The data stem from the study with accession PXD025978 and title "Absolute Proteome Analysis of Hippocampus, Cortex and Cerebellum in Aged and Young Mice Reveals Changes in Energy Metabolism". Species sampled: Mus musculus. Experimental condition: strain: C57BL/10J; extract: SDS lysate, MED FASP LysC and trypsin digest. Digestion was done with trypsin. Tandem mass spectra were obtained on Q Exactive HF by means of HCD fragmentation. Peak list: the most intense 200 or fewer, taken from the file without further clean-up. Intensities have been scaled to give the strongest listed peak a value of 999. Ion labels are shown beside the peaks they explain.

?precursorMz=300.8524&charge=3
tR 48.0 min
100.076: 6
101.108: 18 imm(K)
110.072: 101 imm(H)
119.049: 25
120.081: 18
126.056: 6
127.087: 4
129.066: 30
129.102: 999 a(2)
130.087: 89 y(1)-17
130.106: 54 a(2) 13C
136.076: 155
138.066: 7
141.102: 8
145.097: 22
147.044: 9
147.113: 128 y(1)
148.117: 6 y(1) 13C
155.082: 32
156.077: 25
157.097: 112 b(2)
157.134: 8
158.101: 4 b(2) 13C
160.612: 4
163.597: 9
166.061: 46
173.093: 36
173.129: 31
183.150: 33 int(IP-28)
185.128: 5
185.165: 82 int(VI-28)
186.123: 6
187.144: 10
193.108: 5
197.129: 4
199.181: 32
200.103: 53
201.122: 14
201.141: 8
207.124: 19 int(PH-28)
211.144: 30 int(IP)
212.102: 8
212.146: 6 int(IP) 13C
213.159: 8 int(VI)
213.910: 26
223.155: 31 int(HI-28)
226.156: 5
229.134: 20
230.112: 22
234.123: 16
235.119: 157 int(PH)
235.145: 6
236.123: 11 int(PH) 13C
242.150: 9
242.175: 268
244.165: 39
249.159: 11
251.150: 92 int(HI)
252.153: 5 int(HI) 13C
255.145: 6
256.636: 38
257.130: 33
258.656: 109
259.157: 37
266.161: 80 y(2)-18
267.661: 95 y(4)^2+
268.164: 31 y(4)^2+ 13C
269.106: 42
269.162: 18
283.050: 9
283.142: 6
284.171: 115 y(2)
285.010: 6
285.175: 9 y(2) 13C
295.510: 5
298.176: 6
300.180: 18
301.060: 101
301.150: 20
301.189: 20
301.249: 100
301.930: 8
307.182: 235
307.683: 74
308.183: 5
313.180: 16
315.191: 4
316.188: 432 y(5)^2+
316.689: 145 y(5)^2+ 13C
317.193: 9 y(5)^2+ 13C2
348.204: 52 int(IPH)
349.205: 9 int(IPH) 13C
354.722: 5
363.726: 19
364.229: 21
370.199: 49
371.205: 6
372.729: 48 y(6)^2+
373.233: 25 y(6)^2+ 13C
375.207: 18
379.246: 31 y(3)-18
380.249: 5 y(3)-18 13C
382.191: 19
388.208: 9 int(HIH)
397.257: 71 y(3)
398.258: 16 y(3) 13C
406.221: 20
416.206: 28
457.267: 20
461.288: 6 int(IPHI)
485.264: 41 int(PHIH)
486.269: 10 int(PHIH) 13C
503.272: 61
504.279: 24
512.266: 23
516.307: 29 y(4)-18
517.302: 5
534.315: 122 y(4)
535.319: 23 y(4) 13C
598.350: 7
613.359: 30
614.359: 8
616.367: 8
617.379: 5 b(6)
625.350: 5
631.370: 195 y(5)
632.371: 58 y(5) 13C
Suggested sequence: GVIPHIHK
Estimated probability: 99%
Mods: none | Molecular formula: C42H69N13O9 | Calculated mass: 899.5341 Da | Share of listed intensity explained: 61% | Bonds covered: 6 of 7 | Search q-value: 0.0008 | Measured neutral mass: 899.535 Da | Order not shown by the fragments: G1-V2